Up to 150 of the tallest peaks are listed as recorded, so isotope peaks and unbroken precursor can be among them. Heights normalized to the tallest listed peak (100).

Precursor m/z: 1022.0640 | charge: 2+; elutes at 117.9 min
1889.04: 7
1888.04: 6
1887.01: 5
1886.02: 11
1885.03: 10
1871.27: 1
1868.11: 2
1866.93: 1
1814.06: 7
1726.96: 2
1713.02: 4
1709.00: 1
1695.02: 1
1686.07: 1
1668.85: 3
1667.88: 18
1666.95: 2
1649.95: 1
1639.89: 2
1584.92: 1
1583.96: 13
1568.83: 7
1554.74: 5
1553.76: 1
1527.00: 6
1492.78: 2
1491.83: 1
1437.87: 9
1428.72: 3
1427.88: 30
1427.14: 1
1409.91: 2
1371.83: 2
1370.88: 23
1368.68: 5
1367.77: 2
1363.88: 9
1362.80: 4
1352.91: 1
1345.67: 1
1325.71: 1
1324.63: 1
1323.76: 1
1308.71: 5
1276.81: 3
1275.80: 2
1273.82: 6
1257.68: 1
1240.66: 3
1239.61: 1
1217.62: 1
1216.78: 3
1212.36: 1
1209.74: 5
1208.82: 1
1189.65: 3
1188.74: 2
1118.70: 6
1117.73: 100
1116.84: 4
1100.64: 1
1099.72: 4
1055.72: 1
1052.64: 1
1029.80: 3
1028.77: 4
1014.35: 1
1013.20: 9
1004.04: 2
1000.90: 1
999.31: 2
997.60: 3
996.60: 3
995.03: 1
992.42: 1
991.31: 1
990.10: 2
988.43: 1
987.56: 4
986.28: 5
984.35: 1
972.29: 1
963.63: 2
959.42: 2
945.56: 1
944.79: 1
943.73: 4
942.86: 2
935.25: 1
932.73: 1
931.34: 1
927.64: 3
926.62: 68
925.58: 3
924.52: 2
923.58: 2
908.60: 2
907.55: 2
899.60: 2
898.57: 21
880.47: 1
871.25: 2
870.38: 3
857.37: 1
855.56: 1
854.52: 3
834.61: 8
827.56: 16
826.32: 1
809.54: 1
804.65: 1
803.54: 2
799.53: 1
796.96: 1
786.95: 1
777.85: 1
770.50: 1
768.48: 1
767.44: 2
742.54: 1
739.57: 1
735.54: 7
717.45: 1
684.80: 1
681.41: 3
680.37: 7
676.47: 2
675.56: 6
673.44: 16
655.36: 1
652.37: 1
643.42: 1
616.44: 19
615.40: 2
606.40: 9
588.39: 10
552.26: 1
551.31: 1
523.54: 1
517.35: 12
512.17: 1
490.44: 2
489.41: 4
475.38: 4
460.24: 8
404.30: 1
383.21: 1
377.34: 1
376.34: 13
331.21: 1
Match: (tmt)-TEGVGPGVPGEVEMVK(tmt) (confident, 99%)
Error: +0.5 ppm
Cleavages seen: 13 of 15
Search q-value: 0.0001
Protein: Mitogen-activated protein kinase 3 (MAPK3, P27361)
Location: 17-32
Observed mass: 2042.113 Da
Residues the ladder does not order: P9-E11
Peak assignments: 376.34 [y1], 475.38 [y2], 606.40 [y3], 735.54 [y4], 834.61 [y5], 1117.73 [y8], 1216.78 [y9], 1273.82 [y10], 1370.88 [y11], 1427.88 [y12], 1527.00 [y13], 1583.96 [y14], 1713.02 [y15], 460.24 [b2], 517.35 [b3], 616.44 [b4], 673.44 [b5], 827.56 [b7], 926.62 [b8], 1209.74 [b11], 1308.71 [b12], 1437.87 [b13], 1568.83 [b14], 1667.88 [b15], 1099.72 [y8-18], 489.41 [a3], 898.57 [a8], 1639.89 [a15], 588.39 [a4 or y3-18], 1013.20 [precursor-18^2+], 377.34 [y1 iso1], 927.64 [b8 iso1], 1118.70 [y8 iso1], 1217.62 [y9 iso1], 1371.83 [y11 iso1], 1428.72 [y12 iso1], 1584.92 [y14 iso1], 1668.85 [b15 iso1]

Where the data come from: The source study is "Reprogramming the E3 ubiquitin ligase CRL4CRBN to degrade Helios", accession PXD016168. Organism(s): Homo sapiens. Proteins were cut into peptides with trypsin. MS/MS on Orbitrap Fusion Lumos, fragmentation by CID. MS2 resolution: low (0.5 m/z tolerance).